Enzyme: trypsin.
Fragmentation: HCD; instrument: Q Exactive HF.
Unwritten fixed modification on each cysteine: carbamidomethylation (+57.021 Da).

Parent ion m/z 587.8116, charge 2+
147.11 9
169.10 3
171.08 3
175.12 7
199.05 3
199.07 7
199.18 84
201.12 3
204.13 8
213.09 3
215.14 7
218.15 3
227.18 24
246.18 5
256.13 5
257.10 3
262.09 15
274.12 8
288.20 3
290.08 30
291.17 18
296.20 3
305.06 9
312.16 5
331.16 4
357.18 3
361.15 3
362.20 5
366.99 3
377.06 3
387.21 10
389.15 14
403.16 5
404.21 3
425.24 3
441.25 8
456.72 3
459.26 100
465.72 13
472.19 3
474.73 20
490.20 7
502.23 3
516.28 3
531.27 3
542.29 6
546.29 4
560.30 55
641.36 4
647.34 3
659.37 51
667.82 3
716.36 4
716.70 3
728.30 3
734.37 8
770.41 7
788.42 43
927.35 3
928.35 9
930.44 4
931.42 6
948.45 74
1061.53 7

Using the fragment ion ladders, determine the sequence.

Neutral precursor mass: 1173.609 Da, from m/z 587.8116 at charge 2+.

y ions read from the C-terminal end; the starting point is water plus a proton (19.018):
y1 147.11: +128.09 = K
y2 204.13: +57.02 = G
y3 291.17: +87.04 = S
y4 362.20: +71.03 = A
y5 459.26: +97.06 = P
y6 560.30: +101.04 = T
y7 659.37: +99.07 = V
y8 788.42: +129.05 = E
y9 948.45: +160.03 = C(+57.02)
y10 1061.53: +113.08 = L/I
Final y -> MH+: 113.09 = L/I

Series: b; read from: N-terminus; start: a proton (1.007):
b2 227.18: +226.17 = maybe L/I + L/I
b3 387.21: +160.03 = C(+57.02)

The assignment is LLCEVTPASGK, and calculation gives its mass as 1173.606 Da. The mass differences alone cannot distinguish L from I.

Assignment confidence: 99%
Identified fragments: 147.11 = y1 | 204.13 = y2 | 291.17 = y3 | 362.20 = y4 | 459.26 = y5 | 560.30 = y6 | 659.37 = y7 | 788.42 = y8 | 948.45 = y9 | 474.73 = y9 2+ | 1061.53 = y10 | 531.27 = y10 2+ | 227.18 = b2 | 387.21 = b3 | 441.25 = y5-H2O | 542.29 = y6-H2O | 641.36 = y7-H2O | 770.41 = y8-H2O | 930.44 = y9-H2O | 931.42 = y9-NH3 | 465.72 = y9-H2O 2+ | 199.18 = a2 | 169.10 = internal PA | 201.12 = internal VT | 256.13 = internal PAS | 262.09 = internal CE-CO | 274.12 = internal LC | 290.08 = internal CE | 357.18 = internal TPAS | 389.15 = internal CEV | 403.16 = internal LCE | 490.20 = internal CEVT | 502.23 = internal LCEV